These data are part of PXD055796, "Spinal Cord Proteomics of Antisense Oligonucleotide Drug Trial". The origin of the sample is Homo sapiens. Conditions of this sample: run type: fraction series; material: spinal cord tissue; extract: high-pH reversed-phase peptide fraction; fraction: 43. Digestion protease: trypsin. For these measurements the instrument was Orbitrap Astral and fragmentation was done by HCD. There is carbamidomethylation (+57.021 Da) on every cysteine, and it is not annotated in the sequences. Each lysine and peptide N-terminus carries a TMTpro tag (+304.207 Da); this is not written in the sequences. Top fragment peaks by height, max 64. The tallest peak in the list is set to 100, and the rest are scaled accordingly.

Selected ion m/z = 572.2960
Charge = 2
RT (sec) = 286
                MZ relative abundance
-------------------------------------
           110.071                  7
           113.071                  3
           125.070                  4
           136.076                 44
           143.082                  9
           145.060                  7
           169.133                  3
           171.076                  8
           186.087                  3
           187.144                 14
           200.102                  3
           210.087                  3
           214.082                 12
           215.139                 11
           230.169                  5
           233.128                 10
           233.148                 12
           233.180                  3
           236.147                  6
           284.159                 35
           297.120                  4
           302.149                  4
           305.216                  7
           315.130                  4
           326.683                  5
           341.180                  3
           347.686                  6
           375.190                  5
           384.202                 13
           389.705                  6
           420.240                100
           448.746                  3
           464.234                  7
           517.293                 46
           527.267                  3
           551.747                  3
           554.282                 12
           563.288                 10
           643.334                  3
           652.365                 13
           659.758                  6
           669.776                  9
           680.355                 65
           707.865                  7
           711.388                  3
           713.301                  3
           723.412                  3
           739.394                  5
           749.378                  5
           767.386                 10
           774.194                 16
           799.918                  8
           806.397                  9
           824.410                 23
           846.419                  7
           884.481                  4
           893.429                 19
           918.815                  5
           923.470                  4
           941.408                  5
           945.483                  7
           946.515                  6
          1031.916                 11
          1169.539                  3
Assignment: DPYSGSTI (98%)
Mods: only the fixed ones
Calculated monoisotopic mass: 1142.5780 Da
Error: -0.5 ppm
Explained intensity: 56%
Cleavages seen: 6 of 7
Protein match: Plectin (PLEC, Q15149)
Neutral mass: 1142.577 Da
Cleavage: one end was not made by the enzyme
Order not shown by the fragments: T7-I8
Annotation:
  136.08 immonium Y
  145.06 int SG
  215.14 y2-H2O
  233.15 y2
  305.22 tag ion
  420.24 b1
  464.23 y5
  517.29 b2
  563.29 p-H2O++
  652.37 a3
  680.36 b3
  739.39 a4
  749.38 b4-H2O
  767.39 b4
  806.40 b5-H2O
  824.41 b5
  893.43 b6-H2O